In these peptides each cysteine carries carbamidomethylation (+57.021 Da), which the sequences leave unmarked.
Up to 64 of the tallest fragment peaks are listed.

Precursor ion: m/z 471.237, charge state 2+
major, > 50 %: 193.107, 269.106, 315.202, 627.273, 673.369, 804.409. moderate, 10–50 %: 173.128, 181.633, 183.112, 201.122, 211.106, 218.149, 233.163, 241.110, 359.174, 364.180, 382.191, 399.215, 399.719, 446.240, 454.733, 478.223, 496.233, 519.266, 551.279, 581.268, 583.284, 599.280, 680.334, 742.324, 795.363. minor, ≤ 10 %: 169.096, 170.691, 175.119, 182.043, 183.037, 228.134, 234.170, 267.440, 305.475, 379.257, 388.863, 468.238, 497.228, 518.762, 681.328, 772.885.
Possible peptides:
- HMLNMPAK	0.99
PTMs: none | Chemical formula: C40H68N12O10S2 | Explained intensity: 60% | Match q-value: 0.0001 | Neutral mass: 940.459 Da | Residues whose order the peaks leave open: none
Peak assignments: 169.096 (int PA); 201.122 (y2-NH3+); 218.149 (y2+); 228.134 (int LN); 241.110 (a2+); 269.106 (b2+); 315.202 (y3+); 359.174 (int MLN); 364.180 (b3-H2O+); 382.191 (b3+); 446.240 (y4+); 468.238 (a4+); 478.223 (b4-H2O+); 496.233 (b4+); 599.280 (a5+); 627.273 (b5+); 673.369 (y6+); 795.363 (b7+); 804.409 (y7+)

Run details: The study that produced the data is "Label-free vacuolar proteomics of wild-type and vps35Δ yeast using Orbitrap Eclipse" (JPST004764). Sample species: Saccharomyces cerevisiae. Sample conditions: strain: BY4741; material: isolated vacuoles; genotype: vps35 deletion; time: stationary phase. Peptides were generated by digestion with trypsin. MS instrument: Orbitrap Eclipse | fragmentation: HCD.